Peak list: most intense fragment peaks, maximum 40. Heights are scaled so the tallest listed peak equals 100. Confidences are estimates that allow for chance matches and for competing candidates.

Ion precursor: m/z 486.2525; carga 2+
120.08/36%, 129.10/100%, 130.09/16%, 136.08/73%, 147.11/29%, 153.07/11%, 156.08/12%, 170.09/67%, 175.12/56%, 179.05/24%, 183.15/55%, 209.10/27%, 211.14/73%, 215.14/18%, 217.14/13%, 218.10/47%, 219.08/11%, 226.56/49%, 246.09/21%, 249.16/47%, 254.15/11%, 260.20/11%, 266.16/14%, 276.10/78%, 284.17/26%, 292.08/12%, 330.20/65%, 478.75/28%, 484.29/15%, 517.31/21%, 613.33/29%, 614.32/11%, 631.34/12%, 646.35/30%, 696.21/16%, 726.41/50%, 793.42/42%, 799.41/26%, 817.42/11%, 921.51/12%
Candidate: NMLESLHK 99%
Modifications: none | Elemental formula: C41H70N12O13S | Protein match: Family 31 glycosyl hydrolase, alpha-glucosidase (Ferpe_1831, H9UED9) | Location: 237-244 | Taxon: Fervidobacterium pennivorans
Fragment matches:
| m/z | ion |
|---|---|
| 129.10 | y1-H2O |
| 130.09 | y1-NH3 |
| 147.11 | y1 |
| 218.10 | a2 |
| 246.09 | b2 |
| 266.16 | y2-H2O |
| 284.17 | y2 |
| 484.29 | y4 |
| 613.33 | y5 |
| 726.41 | y6 |
Looks chimeric with: HAETVKFETQLR, charge 3, m/z 486.93; its peaks: y1 175.12, b2 209.10, y4 517.31, y5 646.35, y6 793.42, y7 921.51

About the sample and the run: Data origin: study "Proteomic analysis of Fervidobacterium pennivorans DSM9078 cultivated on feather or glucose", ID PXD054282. The sample was prepared from Fervidobacterium pennivorans DSM 9078. Conditions of this sample: strain: DSM 9078; genome: CP003260. The digesting enzyme was trypsin. Tandem mass spectra were obtained on Orbitrap Exploris 480.